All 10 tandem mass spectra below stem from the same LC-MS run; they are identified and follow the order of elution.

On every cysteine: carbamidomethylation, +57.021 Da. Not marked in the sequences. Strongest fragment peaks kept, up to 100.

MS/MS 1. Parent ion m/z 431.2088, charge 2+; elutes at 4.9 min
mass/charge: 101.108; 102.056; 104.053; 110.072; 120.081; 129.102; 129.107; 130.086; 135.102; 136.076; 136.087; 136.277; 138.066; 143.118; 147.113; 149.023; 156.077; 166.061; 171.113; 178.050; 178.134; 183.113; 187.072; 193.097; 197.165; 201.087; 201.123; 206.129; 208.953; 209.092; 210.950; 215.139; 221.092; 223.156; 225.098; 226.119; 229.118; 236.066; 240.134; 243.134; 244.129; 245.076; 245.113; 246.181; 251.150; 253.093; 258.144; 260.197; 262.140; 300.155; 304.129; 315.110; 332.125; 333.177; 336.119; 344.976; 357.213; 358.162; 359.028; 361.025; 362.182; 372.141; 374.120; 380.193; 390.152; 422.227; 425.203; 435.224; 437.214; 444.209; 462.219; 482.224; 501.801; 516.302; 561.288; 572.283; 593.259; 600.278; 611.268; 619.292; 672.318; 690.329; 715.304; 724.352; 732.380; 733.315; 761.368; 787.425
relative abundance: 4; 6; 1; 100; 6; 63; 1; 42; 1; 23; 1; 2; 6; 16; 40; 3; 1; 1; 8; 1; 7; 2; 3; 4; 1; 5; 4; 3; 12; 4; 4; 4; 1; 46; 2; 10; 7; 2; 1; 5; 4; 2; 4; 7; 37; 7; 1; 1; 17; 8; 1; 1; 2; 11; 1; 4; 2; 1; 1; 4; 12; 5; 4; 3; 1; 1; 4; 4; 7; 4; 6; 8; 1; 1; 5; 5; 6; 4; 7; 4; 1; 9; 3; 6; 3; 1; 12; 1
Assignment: HLEGYDK (confidence 99%)
Elemental formula: C38H56N10O13
Theoretical neutral mass: 860.4028 Da
Backbone bonds with an ion: 6 of 6
From protein: U3 small nucleolar RNA-associated protein 15 homolog (Utp15, Q8C7V3)
Peak assignments: 101.108 K immonium; 102.056 E immonium; 110.072 H immonium; 129.102 y1-H2O+; 130.086 y1-NH3+; 136.076 Y immonium; 147.113 y1+; 187.072 internal EG; 193.097 internal GY-CO; 215.139 internal LE-CO; 221.092 internal GY; 223.156 a2+; 243.134 internal LE; 244.129 y2-H2O+; 245.113 y2-NH3+; 251.150 b2+; 262.140 y2+; 300.155 internal LEG; 336.119 internal GYD; 362.182 b3-H2O+; 380.193 b3+; 425.203 y3+; 437.214 b4+; 482.224 y4+; 572.283 a5+; 593.259 y5-H2O+; 600.278 b5+; 611.268 y5+; 715.304 b6+; 724.352 y6+

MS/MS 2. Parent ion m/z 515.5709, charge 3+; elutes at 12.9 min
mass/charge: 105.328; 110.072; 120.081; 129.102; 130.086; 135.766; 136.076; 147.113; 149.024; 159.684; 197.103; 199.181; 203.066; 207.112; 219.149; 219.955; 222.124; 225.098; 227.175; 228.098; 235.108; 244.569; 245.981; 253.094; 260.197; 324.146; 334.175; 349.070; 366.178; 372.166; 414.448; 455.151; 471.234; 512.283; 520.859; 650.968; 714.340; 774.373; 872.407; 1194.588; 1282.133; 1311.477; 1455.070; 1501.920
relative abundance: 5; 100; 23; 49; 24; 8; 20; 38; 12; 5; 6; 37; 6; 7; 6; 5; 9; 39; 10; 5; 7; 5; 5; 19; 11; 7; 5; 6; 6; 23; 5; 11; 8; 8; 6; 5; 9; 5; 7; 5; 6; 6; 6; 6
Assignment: HSFVSDGTSDHDLK (confidence 99%)
Elemental formula: C65H97N19O25
Theoretical neutral mass: 1543.6903 Da
Backbone bonds with an ion: 8 of 13
Peak assignments: 110.072 H immonium; 120.081 F immonium; 129.102 y1-H2O+; 130.086 y1-NH3+; 147.113 y1+; 197.103 a2+; 203.066 internal SD; 207.112 internal SF-CO; 225.098 b2+; 235.108 internal SF; 253.094 internal DH; 260.197 y2+; 334.175 internal SFV; 366.178 internal HDL; 372.166 b3+; 455.151 internal SDHD; 471.234 b4+; 512.283 y4+; 714.340 y6+; 872.407 y8+

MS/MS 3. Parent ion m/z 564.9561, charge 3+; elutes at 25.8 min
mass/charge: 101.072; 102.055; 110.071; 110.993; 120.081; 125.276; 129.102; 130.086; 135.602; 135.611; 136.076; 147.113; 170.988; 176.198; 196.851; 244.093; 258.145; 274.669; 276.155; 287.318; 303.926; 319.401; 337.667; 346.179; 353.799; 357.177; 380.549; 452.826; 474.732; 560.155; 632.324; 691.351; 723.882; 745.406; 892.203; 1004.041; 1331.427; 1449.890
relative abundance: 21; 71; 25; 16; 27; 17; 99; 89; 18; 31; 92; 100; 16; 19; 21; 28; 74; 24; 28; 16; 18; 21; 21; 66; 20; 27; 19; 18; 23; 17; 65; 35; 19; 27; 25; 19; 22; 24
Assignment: KRQYDQEIENLEK (confidence 90%)
Elemental formula: C72H117N21O26
Theoretical neutral mass: 1691.8479 Da
Backbone bonds with an ion: 5 of 12
From protein: STE20-like serine/threonine-protein kinase (Slk, O54988)
Peak assignments: 101.072 Q immonium; 102.055 E immonium; 129.102 y1-H2O+; 130.086 y1-NH3+; 136.076 Y immonium; 147.113 y1+; 244.093 internal DQ; 258.145 y2-H2O+; 276.155 y2+; 337.667 b5-NH3++; 346.179 b5++; 357.177 internal IEN; 474.732 b7++; 632.324 y5+; 691.351 b5+; 745.406 y6+

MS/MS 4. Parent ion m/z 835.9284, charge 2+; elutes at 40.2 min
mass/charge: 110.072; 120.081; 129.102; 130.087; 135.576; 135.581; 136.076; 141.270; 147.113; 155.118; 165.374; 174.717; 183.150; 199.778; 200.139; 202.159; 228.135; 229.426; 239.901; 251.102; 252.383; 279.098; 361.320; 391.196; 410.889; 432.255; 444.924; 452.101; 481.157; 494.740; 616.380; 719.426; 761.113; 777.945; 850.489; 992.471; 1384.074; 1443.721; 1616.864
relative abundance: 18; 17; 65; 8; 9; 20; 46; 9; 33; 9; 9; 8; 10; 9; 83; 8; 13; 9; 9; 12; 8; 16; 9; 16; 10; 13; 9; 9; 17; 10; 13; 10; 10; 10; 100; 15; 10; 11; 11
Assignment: NLYSDDIPHALREK (confidence 90%)
Elemental formula: C73H115N21O24
Theoretical neutral mass: 1669.8424 Da
Backbone bonds with an ion: 6 of 13
From protein: Eukaryotic translation initiation factor 3 subunit E (Eif3e, P60229)
Peak assignments: 110.072 H immonium; 129.102 y1-H2O+; 130.087 y1-NH3+; 136.076 Y immonium; 147.113 y1+; 200.139 a2+; 228.135 b2+; 251.102 internal YS; 391.196 b3+; 432.255 y3+; 481.157 internal YSDD; 616.380 y5+; 850.489 y7+; 1443.721 y12+

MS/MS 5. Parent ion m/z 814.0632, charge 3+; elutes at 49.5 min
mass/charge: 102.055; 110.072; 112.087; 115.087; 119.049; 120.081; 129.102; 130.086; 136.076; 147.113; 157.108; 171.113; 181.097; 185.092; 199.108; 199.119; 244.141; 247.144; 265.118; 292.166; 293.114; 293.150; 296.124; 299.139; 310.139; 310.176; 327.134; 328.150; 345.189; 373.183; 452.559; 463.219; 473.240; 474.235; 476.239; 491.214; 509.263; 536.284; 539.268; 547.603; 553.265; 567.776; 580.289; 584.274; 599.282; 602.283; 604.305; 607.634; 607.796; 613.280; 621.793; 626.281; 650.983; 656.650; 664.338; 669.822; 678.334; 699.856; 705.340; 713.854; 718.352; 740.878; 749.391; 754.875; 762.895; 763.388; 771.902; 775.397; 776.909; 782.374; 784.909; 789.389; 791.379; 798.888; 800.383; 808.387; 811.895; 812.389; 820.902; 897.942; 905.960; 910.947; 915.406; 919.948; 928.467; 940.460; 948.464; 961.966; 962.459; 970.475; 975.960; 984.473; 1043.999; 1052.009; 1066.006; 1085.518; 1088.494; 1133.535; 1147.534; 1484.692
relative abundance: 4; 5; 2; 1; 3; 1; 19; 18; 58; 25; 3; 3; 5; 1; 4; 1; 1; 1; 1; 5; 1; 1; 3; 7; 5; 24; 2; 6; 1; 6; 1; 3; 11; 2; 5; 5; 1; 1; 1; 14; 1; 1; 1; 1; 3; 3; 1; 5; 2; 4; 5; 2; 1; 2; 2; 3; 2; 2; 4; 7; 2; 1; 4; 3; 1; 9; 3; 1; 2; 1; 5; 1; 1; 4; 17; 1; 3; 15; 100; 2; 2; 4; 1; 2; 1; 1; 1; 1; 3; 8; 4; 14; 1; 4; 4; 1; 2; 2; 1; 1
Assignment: RSETPFARCHLAVDPTEYYK (confidence 99%)
Elemental formula: C108H162N30O33S
Theoretical neutral mass: 2439.1641 Da
Backbone bonds with an ion: 15 of 19
From protein: Mucin-2 (Muc2, Q80Z19)
Peak assignments: 102.055 E immonium; 110.072 H immonium; 112.087 R-NH3 immonium; 120.081 F immonium; 129.102 y1-H2O+; 130.086 y1-NH3+; 136.076 Y immonium; 147.113 y1+; 171.113 internal AV; 181.097 internal TP-H2O; 199.108 internal TP; 244.141 b2+; 265.118 internal EY-CO; 292.166 y2-H2O+; 293.114 internal EY; 293.150 y2-NH3+; 299.139 internal YY-CO; 310.139 internal ETP-H2O; 310.176 y2+; 327.134 internal YY; 328.150 internal ETP; 345.189 a3+; 373.183 b3+; 473.240 y3+; 474.235 b4+; 491.214 internal PTEY; 553.265 b9++; 584.274 y4-H2O+; 602.283 y4+; 613.280 b10-NH3++; 621.793 b10++; 669.822 b11-NH3++; 678.334 b11++; 705.340 b12-NH3++; 713.854 b12++; 718.352 b6+; 754.875 b13-NH3++; 763.388 b13++; 782.374 y6-H2O+; 789.389 b7+; 800.383 y6+; 808.387 precursor-NH3+++; 811.895 b14-H2O++; 812.389 b14-NH3++; 820.902 b14++; 910.947 b16-H2O++; 915.406 y7+; 919.948 b16++; 928.467 b8-NH3+; 975.960 b17-NH3++; 984.473 b17++; 1066.006 b18++; 1085.518 y9+; 1088.494 b9-NH3+; 1133.535 y19-H2O++; 1147.534 b19++

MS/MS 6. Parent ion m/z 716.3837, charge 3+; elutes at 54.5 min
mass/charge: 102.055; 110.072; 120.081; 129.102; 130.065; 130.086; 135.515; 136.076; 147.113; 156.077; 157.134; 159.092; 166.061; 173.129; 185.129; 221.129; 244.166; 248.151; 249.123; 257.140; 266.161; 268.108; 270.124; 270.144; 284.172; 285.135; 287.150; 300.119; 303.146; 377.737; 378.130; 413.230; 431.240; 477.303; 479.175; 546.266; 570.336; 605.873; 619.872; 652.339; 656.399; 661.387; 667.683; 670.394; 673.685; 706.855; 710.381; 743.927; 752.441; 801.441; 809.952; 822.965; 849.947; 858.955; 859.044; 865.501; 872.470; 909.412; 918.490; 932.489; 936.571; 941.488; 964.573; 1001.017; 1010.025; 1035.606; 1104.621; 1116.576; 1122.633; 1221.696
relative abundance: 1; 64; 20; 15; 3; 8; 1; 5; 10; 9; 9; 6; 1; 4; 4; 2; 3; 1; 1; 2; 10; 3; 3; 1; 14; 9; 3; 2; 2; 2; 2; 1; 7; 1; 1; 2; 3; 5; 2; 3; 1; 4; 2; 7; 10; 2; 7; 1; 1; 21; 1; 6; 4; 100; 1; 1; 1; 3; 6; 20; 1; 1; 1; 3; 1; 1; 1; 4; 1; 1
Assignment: AIASRVRGAVASVTFDDFHK (confidence 99%)
Elemental formula: C95H151N29O28
Theoretical neutral mass: 2146.1283 Da
Backbone bonds with an ion: 10 of 19
From protein: Major vault protein (Mvp, Q9EQK5)
Peak assignments: 110.072 H immonium; 120.081 F immonium; 129.102 y1-H2O+; 130.086 y1-NH3+; 147.113 y1+; 157.134 a2+; 185.129 b2+; 221.129 internal TF-CO; 249.123 internal TF; 257.140 internal FH-CO; 266.161 y2-H2O+; 284.172 y2+; 285.135 internal FH; 377.737 b7++; 378.130 internal FDD; 413.230 y3-H2O+; 431.240 y3+; 479.175 internal TFDD; 546.266 y4+; 570.336 b12++; 619.872 b13++; 661.387 b14-H2O++; 670.394 b14++; 710.381 precursor-H2O+++; 743.927 b15++; 801.441 b16++; 849.947 b17-H2O++; 858.955 b17++; 865.501 b9-NH3+; 909.412 y7+; 932.489 b18++; 964.573 b10-NH3+; 1001.017 b19++; 1035.606 b11-NH3+; 1122.633 b12-NH3+; 1221.696 b13-NH3+

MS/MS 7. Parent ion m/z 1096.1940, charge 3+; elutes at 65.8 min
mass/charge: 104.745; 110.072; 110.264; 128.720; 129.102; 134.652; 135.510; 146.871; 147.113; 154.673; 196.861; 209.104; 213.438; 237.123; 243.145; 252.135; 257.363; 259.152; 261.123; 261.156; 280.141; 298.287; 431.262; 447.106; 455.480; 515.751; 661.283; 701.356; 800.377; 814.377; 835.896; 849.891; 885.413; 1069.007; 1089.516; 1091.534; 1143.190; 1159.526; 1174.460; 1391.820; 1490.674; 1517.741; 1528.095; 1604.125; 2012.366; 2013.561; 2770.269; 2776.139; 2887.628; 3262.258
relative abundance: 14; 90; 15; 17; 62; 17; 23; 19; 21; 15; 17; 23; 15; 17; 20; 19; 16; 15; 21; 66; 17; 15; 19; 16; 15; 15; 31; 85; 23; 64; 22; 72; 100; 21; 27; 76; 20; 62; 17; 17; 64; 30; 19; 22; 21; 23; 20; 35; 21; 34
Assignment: GRTASIDSNQEPYAHAAPESIPATFEDAVNK (confidence 90%)
Elemental formula: C141H216N40O51
Theoretical neutral mass: 3285.5538 Da
Backbone bonds with an ion: 12 of 30
From protein: NAD-dependent malic enzyme, mitochondrial (Me2, Q99KE1)
Peak assignments: 110.072 H immonium; 129.102 y1-H2O+; 147.113 y1+; 209.104 internal AH; 237.123 b5++; 243.145 y2-H2O+; 261.123 internal PY; 261.156 y2+; 280.141 internal AHA; 431.262 y4+; 515.751 b10++; 661.283 internal PATFED; 701.356 b7+; 814.377 b15++; 849.891 b16++; 885.413 b17++; 1089.516 b21-H2O++; 1091.534 y10+; 1159.526 b11+; 1490.674 b14+; 1517.741 y14+

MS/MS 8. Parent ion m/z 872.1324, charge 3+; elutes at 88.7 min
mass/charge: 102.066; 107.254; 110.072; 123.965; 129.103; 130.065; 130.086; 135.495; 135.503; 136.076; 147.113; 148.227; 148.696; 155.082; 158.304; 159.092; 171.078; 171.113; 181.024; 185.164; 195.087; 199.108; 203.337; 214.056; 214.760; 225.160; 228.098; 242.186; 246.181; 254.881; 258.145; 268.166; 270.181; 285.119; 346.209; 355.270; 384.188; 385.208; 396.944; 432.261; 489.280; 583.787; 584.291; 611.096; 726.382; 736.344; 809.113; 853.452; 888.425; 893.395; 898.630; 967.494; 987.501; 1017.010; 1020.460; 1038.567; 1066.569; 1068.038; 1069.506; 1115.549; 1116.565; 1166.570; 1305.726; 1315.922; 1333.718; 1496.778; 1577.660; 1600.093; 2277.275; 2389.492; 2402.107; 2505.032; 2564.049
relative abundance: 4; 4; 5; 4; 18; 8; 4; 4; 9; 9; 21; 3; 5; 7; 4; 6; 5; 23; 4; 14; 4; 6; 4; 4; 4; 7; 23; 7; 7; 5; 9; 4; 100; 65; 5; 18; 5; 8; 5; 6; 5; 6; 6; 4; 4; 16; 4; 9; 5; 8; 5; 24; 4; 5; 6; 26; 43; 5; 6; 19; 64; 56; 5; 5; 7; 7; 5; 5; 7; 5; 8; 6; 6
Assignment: LGVIPNTEGRVVNVPGLYCSGWVK (confidence 90%)
Elemental formula: C118H188N32O33S
Theoretical neutral mass: 2613.3737 Da
Backbone bonds with an ion: 11 of 23
From protein: NADPH:adrenodoxin oxidoreductase, mitochondrial (Fdxr, Q61578)
Peak assignments: 129.103 y1-H2O+; 130.086 y1-NH3+; 136.076 Y immonium; 147.113 y1+; 155.082 internal PG; 159.092 W immonium; 171.113 b2+; 242.186 a3+; 246.181 y2+; 268.166 internal PGL; 270.181 b3+; 432.261 y3+; 489.280 y4+; 583.787 y10++; 584.291 y10++ 13C; 736.344 y6+; 1068.038 y19++; 1069.506 y9+; 1116.565 y20++; 1166.570 y10+

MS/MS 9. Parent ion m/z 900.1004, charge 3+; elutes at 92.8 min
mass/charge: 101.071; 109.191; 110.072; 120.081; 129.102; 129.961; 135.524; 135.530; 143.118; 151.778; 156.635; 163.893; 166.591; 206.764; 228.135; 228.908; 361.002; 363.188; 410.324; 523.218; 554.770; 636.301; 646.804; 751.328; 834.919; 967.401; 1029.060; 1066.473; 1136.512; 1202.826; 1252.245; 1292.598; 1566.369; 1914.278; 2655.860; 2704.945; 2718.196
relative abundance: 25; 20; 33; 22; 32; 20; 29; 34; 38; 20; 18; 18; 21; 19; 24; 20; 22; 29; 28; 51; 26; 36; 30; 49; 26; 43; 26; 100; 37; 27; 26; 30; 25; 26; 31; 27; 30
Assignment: VNRAFNSSMEVGIQVVSEDLCSEK (confidence 90%)
Elemental formula: C112H184N32O41S2
Theoretical neutral mass: 2697.2738 Da
Backbone bonds with an ion: 8 of 23
From protein: Acyl-coenzyme A thioesterase 11 (Acot11, Q8VHQ9)
Peak assignments: 101.071 Q immonium; 120.081 F immonium; 129.102 y1-H2O+; 363.188 y3+; 523.218 y4+; 636.301 y5+; 646.804 b12++; 751.328 y6+; 967.401 y8+; 1066.473 y9+; 1136.512 b10+; 1292.598 b12+

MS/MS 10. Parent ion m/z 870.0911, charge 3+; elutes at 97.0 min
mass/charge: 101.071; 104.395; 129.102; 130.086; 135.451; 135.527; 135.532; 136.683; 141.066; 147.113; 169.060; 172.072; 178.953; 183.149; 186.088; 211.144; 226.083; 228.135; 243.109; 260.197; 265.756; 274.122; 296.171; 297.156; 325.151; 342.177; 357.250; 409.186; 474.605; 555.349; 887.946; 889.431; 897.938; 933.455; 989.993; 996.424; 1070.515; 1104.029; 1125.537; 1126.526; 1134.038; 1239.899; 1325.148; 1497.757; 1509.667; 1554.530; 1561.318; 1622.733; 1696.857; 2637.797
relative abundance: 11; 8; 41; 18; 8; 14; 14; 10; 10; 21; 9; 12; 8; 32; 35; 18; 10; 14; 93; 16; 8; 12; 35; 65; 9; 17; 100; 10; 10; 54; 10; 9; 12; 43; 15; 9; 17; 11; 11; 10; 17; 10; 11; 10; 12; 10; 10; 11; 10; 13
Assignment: ANGVQCLACYMEAGRVCIPTPLK (confidence 90%)
Elemental formula: C110H182N32O33S4
Theoretical neutral mass: 2607.2430 Da
Backbone bonds with an ion: 10 of 22
From protein: UPAR/Ly6 domain-containing protein (1810065E05Rik, Q9D8K1)
Peak assignments: 101.071 Q immonium; 129.102 y1-H2O+; 130.086 y1-NH3+; 147.113 y1+; 169.060 b2-NH3+; 172.072 internal NG; 183.149 internal IP-CO; 186.088 b2+; 211.144 internal IP; 226.083 b3-NH3+; 228.135 internal VQ; 243.109 b3+; 260.197 y2+; 274.122 internal CL; 325.151 b4-NH3+; 342.177 b4+; 357.250 y3+; 555.349 y5+; 889.431 y15-NH3++; 897.938 y15++; 933.455 y16++; 989.993 y17++; 1125.537 y19-NH3++; 1134.038 y19++

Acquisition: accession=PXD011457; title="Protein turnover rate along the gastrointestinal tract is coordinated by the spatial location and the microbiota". Source organism: Mus musculus. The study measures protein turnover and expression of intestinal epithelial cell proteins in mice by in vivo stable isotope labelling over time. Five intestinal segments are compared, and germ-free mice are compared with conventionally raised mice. Experimental condition: fraction: SAX fraction pH 3. Protein cleavage by trypsin. Fragmentation by HCD.